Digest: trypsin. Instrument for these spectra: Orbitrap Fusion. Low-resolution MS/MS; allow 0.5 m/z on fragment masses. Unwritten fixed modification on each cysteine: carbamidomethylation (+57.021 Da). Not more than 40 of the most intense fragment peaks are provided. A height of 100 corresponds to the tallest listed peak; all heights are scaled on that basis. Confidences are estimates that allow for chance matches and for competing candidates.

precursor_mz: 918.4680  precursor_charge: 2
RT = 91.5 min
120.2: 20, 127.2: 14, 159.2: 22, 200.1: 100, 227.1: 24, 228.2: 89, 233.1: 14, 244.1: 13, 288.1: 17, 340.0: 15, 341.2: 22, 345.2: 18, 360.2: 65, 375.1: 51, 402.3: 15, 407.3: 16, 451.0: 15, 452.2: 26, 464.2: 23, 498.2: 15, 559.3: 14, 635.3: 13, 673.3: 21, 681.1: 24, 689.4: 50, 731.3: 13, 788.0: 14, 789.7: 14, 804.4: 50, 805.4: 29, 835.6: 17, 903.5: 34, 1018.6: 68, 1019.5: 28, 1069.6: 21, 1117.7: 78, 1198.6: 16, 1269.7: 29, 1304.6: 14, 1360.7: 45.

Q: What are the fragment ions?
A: 360.2 = y3 +KGR; 689.4 = y6 +LTD; 804.4 = y7 +D; 903.5 = y8 +V; 452.2 = y8²⁺; 1018.6 = y9 +D; 1117.7 = y10 +V; 1360.7 = y12 +GW; 681.1 = y12²⁺; 731.3 = y13²⁺ +T; 228.2 = b2 +NL; 375.1 = b3 +F; 200.1 = a2; 559.3 = y5-NH3 or y10²⁺; 120.2 = immonium F; 159.2 = immonium W; 805.4 = y7+i; 1019.5 = y9+i

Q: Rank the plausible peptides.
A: NLFTGWVDVDLTDKGR
Certainty: firm, 99%

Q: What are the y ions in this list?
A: y3, y6, y7, y8, y9, y10, y12 and y13.

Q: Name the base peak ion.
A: m/z 200.1, ion a2, the first 2 residues (NL), charge 1+, minus CO.